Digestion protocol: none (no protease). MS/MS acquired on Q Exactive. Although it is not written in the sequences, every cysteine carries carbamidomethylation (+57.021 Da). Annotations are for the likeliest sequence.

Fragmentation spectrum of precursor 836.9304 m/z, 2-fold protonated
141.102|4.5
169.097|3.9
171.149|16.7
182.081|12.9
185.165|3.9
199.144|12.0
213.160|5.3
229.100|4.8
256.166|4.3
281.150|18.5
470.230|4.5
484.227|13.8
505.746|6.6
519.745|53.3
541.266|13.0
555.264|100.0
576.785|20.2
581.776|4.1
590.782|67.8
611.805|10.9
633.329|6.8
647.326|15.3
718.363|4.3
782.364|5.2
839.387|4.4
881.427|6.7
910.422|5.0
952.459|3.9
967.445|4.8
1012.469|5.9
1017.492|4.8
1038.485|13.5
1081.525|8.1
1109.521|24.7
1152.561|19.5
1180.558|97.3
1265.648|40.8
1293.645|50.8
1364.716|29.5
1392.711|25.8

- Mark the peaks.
  * 182.081 = y1 +Y
* 281.150 = y2 +V
* 169.097 = b2 +AP
* 782.364 = b6
* 839.387 = b7 +G
* 910.422 = b8 +A
* 1038.485 = b9 +Q
* 519.745 = b9 2+
* 1109.521 = b10 +A
* 555.264 = b10 2+
* 1180.558 = b11 +A
* 590.782 = b11 2+
* 1293.645 = b12 +I
* 647.326 = b12 2+
* 1392.711 = b13 +V
* 581.776 = b11-H2O 2+
* 141.102 = a2
* 1081.525 = a10
* 1152.561 = a11
* 1265.648 = a12
* 1364.716 = a13
* 171.149 = int VV-CO
* 185.165 = int IV-CO
* 199.144 = int VV
* 213.160 = int IV
* 229.100 = int PM
* 256.166 = int AAI

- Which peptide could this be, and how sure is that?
  APMYYRGAQAAIVVY - 99%

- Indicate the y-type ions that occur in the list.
  y1 and y2.

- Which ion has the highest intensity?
  Assignment for m/z 555.264: b10 2+, i.e. the first 10 residues (APMYYRGAQA), charge 2+.

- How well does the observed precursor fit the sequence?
  Error +1.2 ppm vs. calculated m/z 836.9294.